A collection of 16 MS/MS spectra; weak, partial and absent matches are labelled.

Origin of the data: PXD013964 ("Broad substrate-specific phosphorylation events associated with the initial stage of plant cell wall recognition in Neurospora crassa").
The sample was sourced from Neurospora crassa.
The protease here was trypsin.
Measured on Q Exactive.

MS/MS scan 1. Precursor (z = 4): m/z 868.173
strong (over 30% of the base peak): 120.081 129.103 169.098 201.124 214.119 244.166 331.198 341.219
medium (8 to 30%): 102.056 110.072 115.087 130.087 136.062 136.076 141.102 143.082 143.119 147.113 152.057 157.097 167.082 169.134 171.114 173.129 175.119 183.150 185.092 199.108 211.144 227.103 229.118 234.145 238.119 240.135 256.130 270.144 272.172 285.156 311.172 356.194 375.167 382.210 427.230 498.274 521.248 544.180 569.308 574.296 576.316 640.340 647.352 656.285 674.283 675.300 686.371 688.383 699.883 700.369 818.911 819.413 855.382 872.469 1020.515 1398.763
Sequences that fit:
* DLPALET[Phospho]DLGSGAIDSSALISPTTPFSQSSVPSK selected as M+1 (very low, 10%)
* DLPALETDLGSGAIDSSALIS[Phospho]PTTPFSQSSVPSK selected as M+1 (very low, 10%)
* DLPALETDLGS[Phospho]GAIDSSALISPTTPFSQSSVPSK selected as M+1 (very low, 5%)
* DLPALETDLGSGAIDSSALISPTT[Phospho]PFSQSSVPSK selected as M+1 (very low, 5%)
Localization is not certain.
What each peak is (first sequence): E immonium = 102.056 | F immonium = 120.081 | y1-H2O = 129.103 | y1-NH3 = 130.087 | y1 = 147.113 | y3-H2O^2 = 157.097 | a2 = 201.124 | b2 = 229.118 | y2 = 234.145 | y3 = 331.198

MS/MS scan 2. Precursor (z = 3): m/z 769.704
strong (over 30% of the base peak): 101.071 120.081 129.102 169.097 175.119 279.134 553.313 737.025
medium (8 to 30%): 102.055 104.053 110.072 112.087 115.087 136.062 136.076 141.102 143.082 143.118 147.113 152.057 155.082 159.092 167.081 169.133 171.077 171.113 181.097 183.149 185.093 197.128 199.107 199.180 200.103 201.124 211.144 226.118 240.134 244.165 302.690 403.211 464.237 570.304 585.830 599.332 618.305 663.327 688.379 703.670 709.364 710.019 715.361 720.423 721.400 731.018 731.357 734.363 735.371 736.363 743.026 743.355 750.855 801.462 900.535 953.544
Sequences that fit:
* RPSSFILVAQDQPM[Oxidation]S[Phospho]PPPSR selected as M+1 (very low, 35%)
What each peak is: Q immonium = 101.071 | M immonium = 104.053 | R-NH3 immonium = 112.087 | F immonium = 120.081 | y1 = 175.119 | y5 = 553.313 | b6 = 688.379 | b7 = 801.462 | b8 = 900.535

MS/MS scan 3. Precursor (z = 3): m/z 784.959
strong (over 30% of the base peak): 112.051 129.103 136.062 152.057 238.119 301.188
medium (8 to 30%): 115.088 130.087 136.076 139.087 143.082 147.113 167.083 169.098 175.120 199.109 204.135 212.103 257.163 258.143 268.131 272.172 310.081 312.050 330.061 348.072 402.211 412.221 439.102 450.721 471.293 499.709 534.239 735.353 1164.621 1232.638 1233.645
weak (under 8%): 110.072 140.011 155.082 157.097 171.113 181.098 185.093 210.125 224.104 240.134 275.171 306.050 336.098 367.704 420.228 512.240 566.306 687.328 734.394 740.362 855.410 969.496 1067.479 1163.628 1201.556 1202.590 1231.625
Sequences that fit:
* AAS[Phospho]PALSDVDT[Phospho]PS[Phospho]S[Phospho]PAHQPGK (low, 60%)
* AAS[Phospho]PALS[Phospho]DVDTPS[Phospho]S[Phospho]PAHQPGK (very low, 25%)
Localization is not certain.
What each peak is (first sequence): H immonium = 110.072 | a2 = 115.088 | y1-H2O = 129.103 | y1-NH3 = 130.087 | b2 = 143.082 | y1 = 147.113 | y2 = 204.135 | b3-H3PO4 = 212.103 | y3 = 301.188 | b3 = 310.081 | internal AS[Phospho]P = 336.098 | y7^2 = 367.704 | y8-H3PO4^2 = 402.211 | y4-NH3 = 412.221 | y10-H3PO4^2 = 534.239 | y5 = 566.306 | y7 = 734.394 | y10-H3PO4 = 1067.479

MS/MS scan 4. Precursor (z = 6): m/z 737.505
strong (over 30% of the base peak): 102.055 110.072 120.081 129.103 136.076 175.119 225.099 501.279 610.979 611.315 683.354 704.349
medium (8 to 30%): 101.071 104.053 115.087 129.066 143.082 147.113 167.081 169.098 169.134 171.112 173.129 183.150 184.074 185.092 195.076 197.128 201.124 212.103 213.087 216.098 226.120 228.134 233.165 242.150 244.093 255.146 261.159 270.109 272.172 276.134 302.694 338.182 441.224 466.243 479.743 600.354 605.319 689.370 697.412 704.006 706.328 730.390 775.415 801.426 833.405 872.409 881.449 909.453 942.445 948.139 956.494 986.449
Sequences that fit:
* AAVQFGAFSLNEEDDIDGDREEPETRPQPPQDS[Phospho]PVTQPR selected as M+2 (very low, 35%)
* AAVQFGAFS[Phospho]LNEEDDIDGDREEPETRPQPPQDSPVTQPR selected as M+2 (very low, 15%)
* AAVQFGAFSLNEEDDIDGDREEPET[Phospho]RPQPPQDSPVTQPR selected as M+2 (very low, 10%)
Localization is not certain.
What each peak is (first sequence): Q immonium = 101.071 | E immonium = 102.055 | a2 = 115.087 | F immonium = 120.081 | b2 = 143.082 | y1 = 175.119 | b3 = 242.150 | y2-NH3 = 255.146 | y2 = 272.172 | internal FGA = 276.134 | y8-H3PO4^2 = 441.224 | y4 = 501.279 | y5 = 600.354 | y12-H2O^2 = 706.328 | y8-H3PO4 = 881.449 | y17-H3PO4^2 = 956.494

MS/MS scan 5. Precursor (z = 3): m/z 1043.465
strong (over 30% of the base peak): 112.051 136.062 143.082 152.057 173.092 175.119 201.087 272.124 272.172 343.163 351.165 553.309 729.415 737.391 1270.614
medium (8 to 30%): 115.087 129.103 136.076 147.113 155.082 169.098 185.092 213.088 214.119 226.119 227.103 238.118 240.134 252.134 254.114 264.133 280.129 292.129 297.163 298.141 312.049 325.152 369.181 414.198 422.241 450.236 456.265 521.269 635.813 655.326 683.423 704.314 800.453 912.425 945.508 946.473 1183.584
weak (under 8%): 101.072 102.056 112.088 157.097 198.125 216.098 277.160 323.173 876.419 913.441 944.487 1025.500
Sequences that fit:
* AEAAAADTEVTNSSNTGS[Phospho]VPDEEAPKEEVK selected as M+2 (very low, 30%)
* AEAAAADTEVTNSSNT[Phospho]GSVPDEEAPKEEVK selected as M+2 (very low, 15%)
* AEAAAADTEVTNSS[Phospho]NTGSVPDEEAPKEEVK selected as M+2 (very low, 15%)
* AEAAAADTEVTNS[Phospho]SNTGSVPDEEAPKEEVK selected as M+2 (very low, 15%)
Localization is not certain.
What each peak is (first sequence): E immonium = 102.056 | y1-H2O = 129.103 | y1 = 147.113 | a2 = 173.092 | b2 = 201.087 | internal AAA = 214.119 | b3-H2O = 254.114 | b3 = 272.124 | internal EAP-H2O = 280.129 | internal EAP = 298.141 | b4-H2O = 325.152 | b4 = 343.163 | b5 = 414.198 | y11^2 = 635.813 | y6 = 729.415 | y7 = 800.453 | y11 = 1270.614

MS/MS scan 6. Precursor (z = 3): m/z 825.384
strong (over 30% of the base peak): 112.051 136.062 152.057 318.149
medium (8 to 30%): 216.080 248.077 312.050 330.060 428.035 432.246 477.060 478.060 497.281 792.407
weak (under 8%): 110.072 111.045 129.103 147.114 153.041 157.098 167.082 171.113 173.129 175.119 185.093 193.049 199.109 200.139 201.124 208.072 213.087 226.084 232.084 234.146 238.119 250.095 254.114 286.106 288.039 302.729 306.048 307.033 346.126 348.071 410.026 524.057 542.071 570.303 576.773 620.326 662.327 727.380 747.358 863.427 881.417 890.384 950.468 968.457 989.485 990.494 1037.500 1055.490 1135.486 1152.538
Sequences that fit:
* LITHTSTSTT[Phospho]PTPSSSSSSTPTSK selected as M+1 (low, 45%)
* LITHTSTSTTPT[Phospho]PSSSSSSTPTSK selected as M+1 (very low, 20%)
* LITHTSTST[Phospho]TPTPSSSSSSTPTSK selected as M+1 (very low, 5%)
Localization is not certain.
What each peak is (first sequence): H immonium = 110.072 | y1-H2O = 129.103 | y1 = 147.114 | y2 = 234.146 | y4 = 432.246 | y12^2 = 576.773 | y6 = 620.326 | y9 = 881.417 | y10 = 968.457 | y11 = 1055.490 | y12 = 1152.538

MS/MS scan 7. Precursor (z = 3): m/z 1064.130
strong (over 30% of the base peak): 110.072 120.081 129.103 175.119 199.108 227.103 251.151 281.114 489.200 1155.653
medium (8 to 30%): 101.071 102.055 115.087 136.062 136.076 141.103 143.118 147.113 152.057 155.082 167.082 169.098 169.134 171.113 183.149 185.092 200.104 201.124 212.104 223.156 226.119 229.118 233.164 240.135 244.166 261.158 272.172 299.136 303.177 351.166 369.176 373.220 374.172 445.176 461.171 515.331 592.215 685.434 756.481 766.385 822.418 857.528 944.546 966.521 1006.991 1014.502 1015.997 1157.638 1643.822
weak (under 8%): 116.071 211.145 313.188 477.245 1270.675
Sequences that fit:
* QTTMMS[Phospho]NASDDTAIPEFDPNSTAGILVQR (low, 60%)
* QTTMMSNAS[Phospho]DDTAIPEFDPNSTAGILVQR (very low, 15%)
* QTT[Phospho]MMSNASDDTAIPEFDPNSTAGILVQR (very low, 5%)
* QT[Phospho]TMMSNASDDTAIPEFDPNSTAGILVQR (very low, 5%)
Localization is not certain.
What each peak is (first sequence): a1 = 101.071 | E immonium = 102.055 | F immonium = 120.081 | y1 = 175.119 | b2-H2O = 212.104 | internal PNS = 299.136 | y2 = 303.177 | internal PEF = 374.172 | b4-NH3 = 445.176 | internal PEFD = 489.200 | y4 = 515.331 | y6 = 685.434 | y7 = 756.481 | y15^2 = 822.418 | y8 = 857.528 | y9 = 944.546 | y11 = 1155.653 | y12 = 1270.675 | y15 = 1643.822

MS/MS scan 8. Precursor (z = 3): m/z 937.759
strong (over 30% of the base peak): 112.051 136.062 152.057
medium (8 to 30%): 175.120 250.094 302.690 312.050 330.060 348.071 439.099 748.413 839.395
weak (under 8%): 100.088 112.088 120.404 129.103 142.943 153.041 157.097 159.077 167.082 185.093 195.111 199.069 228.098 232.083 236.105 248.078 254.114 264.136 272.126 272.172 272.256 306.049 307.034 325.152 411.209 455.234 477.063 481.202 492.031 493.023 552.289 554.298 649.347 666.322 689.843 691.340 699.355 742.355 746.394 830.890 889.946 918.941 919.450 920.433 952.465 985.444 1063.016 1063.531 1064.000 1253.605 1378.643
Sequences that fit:
* SPSTRHKDDFNTDS[Phospho]DATLEILPDR selected as M+1 (very low, 20%)
* SPSTRHKDDFNTDSDAT[Phospho]LEILPDR selected as M+1 (very low, 15%)
* SPSTRHKDDFNT[Phospho]DSDATLEILPDR selected as M+1 (very low, 10%)
Localization is not certain.
What each peak is (first sequence): R-NH3 immonium = 112.088 | a2 = 157.097 | b2-H2O = 167.082 | y1 = 175.120 | b2 = 185.093 | b3-H2O = 254.114 | b3 = 272.126 | b8^2 = 455.234

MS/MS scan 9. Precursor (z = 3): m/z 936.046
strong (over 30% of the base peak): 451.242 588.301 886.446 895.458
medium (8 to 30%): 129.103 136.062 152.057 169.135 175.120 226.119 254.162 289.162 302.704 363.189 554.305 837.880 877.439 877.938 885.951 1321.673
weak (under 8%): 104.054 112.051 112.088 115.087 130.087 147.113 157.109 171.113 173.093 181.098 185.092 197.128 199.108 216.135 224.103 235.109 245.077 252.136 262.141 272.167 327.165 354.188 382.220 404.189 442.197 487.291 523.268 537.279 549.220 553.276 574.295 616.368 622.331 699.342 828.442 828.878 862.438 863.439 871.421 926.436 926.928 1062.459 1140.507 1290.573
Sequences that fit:
* SKTAVSEDEDVEMADAS[Phospho]DEQPQTDK selected as M+1 (high, 85%)
Explained intensity: 17%
Stretches of unproven order: S1-K2, T3-V5, S6-D10, V11-E12, M13-Q20, P21-Q22
What each peak is: M immonium = 104.054 | y1-H2O = 129.103 | y1-NH3 = 130.087 | y1 = 147.113 | y3-H2O^2 = 173.093 | b2-NH3 = 199.108 | b2 = 216.135 | y2 = 262.141 | y3 = 363.189 | b5 = 487.291 | y5 = 588.301 | b10 = 1062.459 | b12 = 1290.573

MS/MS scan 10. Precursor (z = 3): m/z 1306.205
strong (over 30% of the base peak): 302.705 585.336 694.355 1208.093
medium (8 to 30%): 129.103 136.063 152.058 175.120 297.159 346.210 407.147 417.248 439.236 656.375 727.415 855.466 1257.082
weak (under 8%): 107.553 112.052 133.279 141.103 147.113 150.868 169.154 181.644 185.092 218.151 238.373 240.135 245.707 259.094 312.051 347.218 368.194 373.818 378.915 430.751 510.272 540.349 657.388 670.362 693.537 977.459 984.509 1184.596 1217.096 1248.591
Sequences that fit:
* LS[Phospho]VDET[Phospho]KPAPAAAN[Deamidated]GNDSDAESGDEEAEEGAAAPAAGAAK selected as M+1 (low, 40%)
* LS[Phospho]VDETKPAPAAANGNDSDAES[Phospho]GDEEAEEGAAAPAAGAAK selected as M+2 (very low, 10%)
* LS[Phospho]VDETKPAPAAANGNDS[Phospho]DAESGDEEAEEGAAAPAAGAAK selected as M+2 (very low, 10%)
* LS[Phospho]VDET[Phospho]KPAPAAANGN[Deamidated]DSDAESGDEEAEEGAAAPAAGAAK selected as M+1 (very low, 5%)
What each peak is (first sequence): y1-H2O = 129.103 | y1 = 147.113 | y2 = 218.151 | internal APA = 240.135 | internal PAAG = 297.159 | y4 = 346.210 | internal PAAGA = 368.194 | y5 = 417.248 | y7 = 585.336 | y8 = 656.375 | y9 = 727.415 | y11 = 855.466 | y12 = 984.509 | y14 = 1184.596

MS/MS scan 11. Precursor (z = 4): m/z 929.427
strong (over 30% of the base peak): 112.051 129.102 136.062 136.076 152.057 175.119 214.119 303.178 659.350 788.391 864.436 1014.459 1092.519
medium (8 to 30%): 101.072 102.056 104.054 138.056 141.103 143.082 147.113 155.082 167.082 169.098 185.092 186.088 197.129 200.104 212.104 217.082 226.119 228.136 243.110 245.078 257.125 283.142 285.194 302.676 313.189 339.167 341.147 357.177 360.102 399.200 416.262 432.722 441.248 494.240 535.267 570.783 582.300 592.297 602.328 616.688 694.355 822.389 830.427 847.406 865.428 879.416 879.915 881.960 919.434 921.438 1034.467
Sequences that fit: no reliable match

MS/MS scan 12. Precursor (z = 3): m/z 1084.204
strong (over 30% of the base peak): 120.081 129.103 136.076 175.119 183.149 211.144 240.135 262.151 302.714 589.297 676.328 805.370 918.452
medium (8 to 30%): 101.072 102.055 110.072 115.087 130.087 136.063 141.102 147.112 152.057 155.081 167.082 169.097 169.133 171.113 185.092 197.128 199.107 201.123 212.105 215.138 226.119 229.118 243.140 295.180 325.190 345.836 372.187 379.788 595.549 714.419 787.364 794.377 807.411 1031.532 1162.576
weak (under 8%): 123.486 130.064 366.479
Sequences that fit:
* NKEPGTAS[Phospho]PSQVTPIVASIEMLLESPTESR selected as M+2 (low, 60%)
* NKEPGTASPSQVT[Phospho]PIVASIEMLLESPTESR selected as M+2 (very low, 10%)
* NKEPGT[Phospho]ASPSQVTPIVASIEMLLESPTESR selected as M+2 (very low, 10%)
* NKEPGTASPS[Phospho]QVTPIVASIEMLLESPTESR selected as M+2 (very low, 5%)
Localization is not certain.
What each peak is (first sequence): Q immonium = 101.072 | E immonium = 102.055 | y1 = 175.119 | b2-NH3 = 226.119 | y2 = 262.151 | b3 = 372.187 | y5 = 589.297 | y6 = 676.328 | y7-H2O = 787.364 | b15^2 = 794.377 | y7 = 805.370 | y8 = 918.452 | y9 = 1031.532 | y10 = 1162.576

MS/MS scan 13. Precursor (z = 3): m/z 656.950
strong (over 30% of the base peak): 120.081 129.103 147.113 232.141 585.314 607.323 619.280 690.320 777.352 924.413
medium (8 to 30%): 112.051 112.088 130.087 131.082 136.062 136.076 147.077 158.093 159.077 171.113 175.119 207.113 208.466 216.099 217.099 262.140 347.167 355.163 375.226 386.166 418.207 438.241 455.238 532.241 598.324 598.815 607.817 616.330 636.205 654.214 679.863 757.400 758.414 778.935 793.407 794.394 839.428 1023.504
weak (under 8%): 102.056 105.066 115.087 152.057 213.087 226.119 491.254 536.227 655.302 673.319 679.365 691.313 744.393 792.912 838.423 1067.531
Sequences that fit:
* SQS[Phospho]TSTVSSVFSASNADGR selected as M+1 (low, 45%)
* SQST[Phospho]STVSSVFSASNADGR selected as M+1 (very low, 20%)
* SQSTST[Phospho]VSSVFSASNADGR selected as M+1 (very low, 10%)
* SQSTS[Phospho]TVSSVFSASNADGR selected as M+1 (very low, 10%)
Localization is not certain.
What each peak is (first sequence): R-NH3 immonium = 112.088 | F immonium = 120.081 | internal SA-CO = 131.082 | y1-NH3 = 158.093 | internal SA = 159.077 | y1 = 175.119 | b2 = 216.099 | y2 = 232.141 | y3 = 347.167 | b4-H3PO4 = 386.166 | y4 = 418.207 | y5 = 532.241 | y6 = 619.280 | b6-H2O = 654.214 | b7-H3PO4 = 673.319 | y7 = 690.320 | y8 = 777.352 | y9 = 924.413 | y10 = 1023.504

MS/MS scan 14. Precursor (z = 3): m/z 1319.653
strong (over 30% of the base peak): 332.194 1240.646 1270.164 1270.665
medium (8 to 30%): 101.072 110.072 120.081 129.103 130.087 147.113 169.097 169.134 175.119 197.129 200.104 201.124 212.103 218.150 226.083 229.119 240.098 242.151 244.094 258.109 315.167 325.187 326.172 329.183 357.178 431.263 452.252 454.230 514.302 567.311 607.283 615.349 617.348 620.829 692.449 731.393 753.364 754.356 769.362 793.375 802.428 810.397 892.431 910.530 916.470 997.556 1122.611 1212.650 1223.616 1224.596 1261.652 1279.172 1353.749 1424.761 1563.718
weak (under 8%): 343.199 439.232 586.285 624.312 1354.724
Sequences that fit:
* SSS[Phospho]ILQVYHEPLEPVEQLSDQAALPNLNANWVNAK selected as M+2 (low, 45%)
* SS[Phospho]SILQVYHEPLEPVEQLSDQAALPNLNANWVNAK selected as M+2 (very low, 20%)
* S[Phospho]SSILQVYHEPLEPVEQLSDQAALPNLNANWVNAK selected as M+2 (very low, 10%)
* SSSILQVY[Phospho]HEPLEPVEQLSDQAALPNLNANWVNAK selected as M+2 (very low, 10%)
Localization is not certain.
What each peak is (first sequence): Q immonium = 101.072 | H immonium = 110.072 | y1-H2O = 129.103 | y1-NH3 = 130.087 | y1 = 147.113 | y2-NH3 = 201.124 | y2 = 218.150 | b3-H3PO4 = 244.094 | y3-NH3 = 315.167 | internal LPN = 325.187 | internal EPV = 326.172 | internal QLS = 329.183 | y3 = 332.194 | b4-H3PO4 = 357.178 | y4 = 431.263 | internal PNLN = 439.232 | internal PVEQ = 454.230 | y5 = 617.348 | y11^2 = 620.829 | internal PNLNAN = 624.312 | y6 = 731.393 | y7 = 802.428 | y8 = 916.470 | b11-H3PO4 = 1223.616 | y11 = 1240.646 | y12 = 1353.749 | y13 = 1424.761 | b13 = 1563.718

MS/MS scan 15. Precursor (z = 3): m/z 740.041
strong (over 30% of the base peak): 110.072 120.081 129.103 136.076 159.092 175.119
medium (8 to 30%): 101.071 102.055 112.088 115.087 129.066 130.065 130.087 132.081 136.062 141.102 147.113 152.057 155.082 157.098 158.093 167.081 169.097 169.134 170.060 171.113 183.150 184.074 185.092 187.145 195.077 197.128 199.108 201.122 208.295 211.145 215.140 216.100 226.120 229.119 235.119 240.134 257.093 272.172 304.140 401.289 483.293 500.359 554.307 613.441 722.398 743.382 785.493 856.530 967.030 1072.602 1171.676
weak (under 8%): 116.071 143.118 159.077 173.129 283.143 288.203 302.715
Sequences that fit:
* WSEIS[Phospho]PHKVTDAGDLVILR selected as M+2 (high, 95%)
Explained intensity: 28%
Stretches of unproven order: W1-K8, T10-D11, G13-D14
What each peak is: E immonium = 102.055 | H immonium = 110.072 | R-NH3 immonium = 112.088 | y1-NH3 = 158.093 | W immonium = 159.092 | y1 = 175.119 | y2 = 288.203 | y3 = 401.289 | y4 = 500.359 | y5 = 613.441 | y7 = 785.493 | y8 = 856.530 | y10 = 1072.602 | y11 = 1171.676

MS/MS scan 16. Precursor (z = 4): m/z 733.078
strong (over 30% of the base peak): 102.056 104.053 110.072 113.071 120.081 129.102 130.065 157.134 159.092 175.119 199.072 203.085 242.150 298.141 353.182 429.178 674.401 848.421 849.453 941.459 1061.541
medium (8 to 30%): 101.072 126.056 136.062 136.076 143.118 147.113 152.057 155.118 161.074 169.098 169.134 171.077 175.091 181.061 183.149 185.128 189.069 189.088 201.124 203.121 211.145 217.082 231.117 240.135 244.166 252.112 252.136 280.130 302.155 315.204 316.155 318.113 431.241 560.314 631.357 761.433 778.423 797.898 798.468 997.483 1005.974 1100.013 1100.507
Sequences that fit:
* ESVMALGMEWTNGRHS[Phospho]PDAFANLSAR selected as M+2 (high, 85%)
Explained intensity: 61%
Stretches of unproven order: E1-S2, M4-S16, P17-D18, N22-A25
What each peak is: a1 = 102.056 | M immonium = 104.053 | H immonium = 110.072 | F immonium = 120.081 | internal AL-CO = 157.134 | W immonium = 159.092 | internal GM-CO = 161.074 | internal MA-CO = 175.091 | y1 = 175.119 | internal AL = 185.128 | internal GM = 189.069 | a2 = 189.088 | b2-H2O = 199.072 | internal LS = 201.124 | internal MA = 203.085 | internal VM-CO = 203.121 | b2 = 217.082 | internal VM = 231.117 | internal ALG = 242.150 | b3-H2O = 298.141 | internal VMA = 302.155 | b3 = 316.155 | internal GME = 318.113 | b4-H2O = 429.178 | y5 = 560.314 | y6 = 631.357 | y7 = 778.423 | y15-H3PO4^2 = 797.898 | y16-H3PO4^2 = 848.421 | y8 = 849.453 | y17-H3PO4^2 = 941.459 | y18-H3PO4^2 = 1005.974 | y10 = 1061.541